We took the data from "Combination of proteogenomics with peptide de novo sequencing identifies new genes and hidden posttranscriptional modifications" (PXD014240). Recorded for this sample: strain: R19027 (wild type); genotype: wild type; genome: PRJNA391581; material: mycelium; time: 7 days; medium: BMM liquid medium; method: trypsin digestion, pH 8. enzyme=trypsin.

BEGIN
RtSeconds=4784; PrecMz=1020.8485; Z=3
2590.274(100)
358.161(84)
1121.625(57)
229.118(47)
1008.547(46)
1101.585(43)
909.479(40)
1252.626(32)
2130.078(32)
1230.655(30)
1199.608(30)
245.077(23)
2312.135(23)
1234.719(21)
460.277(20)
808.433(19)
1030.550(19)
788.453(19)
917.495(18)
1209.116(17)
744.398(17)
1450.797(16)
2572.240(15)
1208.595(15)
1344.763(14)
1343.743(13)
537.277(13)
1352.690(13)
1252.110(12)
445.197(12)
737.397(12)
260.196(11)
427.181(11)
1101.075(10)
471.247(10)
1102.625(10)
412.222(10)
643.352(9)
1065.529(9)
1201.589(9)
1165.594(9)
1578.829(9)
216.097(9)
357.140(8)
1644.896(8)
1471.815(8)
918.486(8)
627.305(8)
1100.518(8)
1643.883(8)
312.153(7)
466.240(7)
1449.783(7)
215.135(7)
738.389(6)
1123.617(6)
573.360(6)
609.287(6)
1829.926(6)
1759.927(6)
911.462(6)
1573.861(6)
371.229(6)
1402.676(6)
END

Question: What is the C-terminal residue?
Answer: Lysine, i.e. K.

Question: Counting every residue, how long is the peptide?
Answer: The peptide has 29 residues.

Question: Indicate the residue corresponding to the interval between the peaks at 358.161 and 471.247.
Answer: The spacing of 113.086 matches leucine or isoleucine (L/I), whose residue mass is 113.084.

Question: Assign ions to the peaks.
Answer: y25 at 2590.274, b3 at 358.161, b2 at 229.118, y20 at 2130.078, y11 at 1230.655, y23-H2O^2 at 1199.608, internal DE at 245.077, y22-NH3 at 2312.135, y4 at 460.277, y7 at 788.453, y8 at 917.495, y25-H2O at 2572.240, y23^2 at 1208.595, y12 at 1343.743, y24^2 at 1252.110, y2 at 260.196, y21^2 at 1101.075, b4 at 471.247, y20^2 at 1065.529, internal SQ at 216.097, y13 at 1471.815, b6-H2O at 627.305, y5 at 573.360, y3-H2O at 371.229

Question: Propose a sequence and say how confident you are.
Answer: IDELSSSQAANDADATKLEALESQIAELK
Reliability: very high
Also possible: none
Another precursor seems to contribute: GGFGKPVTPGSDVPSVQSQIIVTASIAGFSR, 3+, precursor 1020.54. Ions: y4 at 466.240, y5 at 537.277, b7 at 643.352, y7 at 737.397, b8 at 744.398, y8 at 808.433, y9 at 909.479, y10 at 1008.547, y11 at 1121.625, y12 at 1234.719